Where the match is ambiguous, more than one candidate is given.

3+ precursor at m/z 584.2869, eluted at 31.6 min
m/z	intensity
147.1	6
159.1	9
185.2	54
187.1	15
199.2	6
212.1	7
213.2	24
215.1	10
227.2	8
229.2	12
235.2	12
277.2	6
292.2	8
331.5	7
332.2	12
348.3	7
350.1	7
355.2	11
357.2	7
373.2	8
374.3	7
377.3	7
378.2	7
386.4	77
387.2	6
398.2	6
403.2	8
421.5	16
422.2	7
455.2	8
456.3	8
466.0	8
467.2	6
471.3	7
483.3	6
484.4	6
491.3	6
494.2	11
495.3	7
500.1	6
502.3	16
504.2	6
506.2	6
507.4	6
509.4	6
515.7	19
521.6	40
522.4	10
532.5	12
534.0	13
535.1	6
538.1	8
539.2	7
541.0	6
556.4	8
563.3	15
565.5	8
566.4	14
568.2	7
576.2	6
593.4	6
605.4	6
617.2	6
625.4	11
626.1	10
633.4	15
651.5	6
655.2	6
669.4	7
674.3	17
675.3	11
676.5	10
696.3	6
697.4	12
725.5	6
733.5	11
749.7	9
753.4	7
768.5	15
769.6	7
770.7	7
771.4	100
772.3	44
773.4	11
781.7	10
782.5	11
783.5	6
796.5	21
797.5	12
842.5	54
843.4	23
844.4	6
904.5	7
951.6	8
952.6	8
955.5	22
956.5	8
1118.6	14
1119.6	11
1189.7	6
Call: VLEGYAYIAPGDSHMK
Estimated confidence: 0.99
PTMs: none; Calculated monoisotopic mass: 1749.8396 Da; Mass error: -0.4 ppm; Intensity explained: 46%; Cleavages seen: 9 of 15; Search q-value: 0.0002; Observed mass: 1749.839 Da; Stretches of unproven order: V1-L2, E3-Y5, G11-D12, S13-M15
Explained peaks: 771.4 [y7], 386.4 [y7++], 842.5 [y8], 185.2 [a2], 772.3 [y7 M+1], 213.2 [b2], 843.4 [y8 M+1], 955.5 [y9], 796.5 [b7], 674.3 [y6], 502.3 [y4], 768.5 [a7], 633.4 [b6], 1118.6 [y10], 797.5 [b7 M+1], 625.4 [b12++], 1119.6 [y10 M+1], 956.5 [y9 M+1], 455.2 [b8++], 753.4 [y7-H2O], 1189.7 [y11], 605.4 [a6], 147.1 [y1], 398.2 [y3-NH3]

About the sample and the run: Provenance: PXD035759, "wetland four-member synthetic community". Sample conditions: organism: Ruminiclostridium cellulolyticum + Desulfovibrio vulgaris + Methanospirillum hungatei + Methanosaeta concilii; strain: H10 + Hildenborough + JF-1 + GP6; material: cells (quad-culture cell pellet); medium: modified VM medium with 10 g/L cellulose. Enzyme: trypsin. MS instrument: LTQ Orbitrap Elite | fragmentation: HCD. Fragment masses are of low resolution, good to about 0.5 m/z.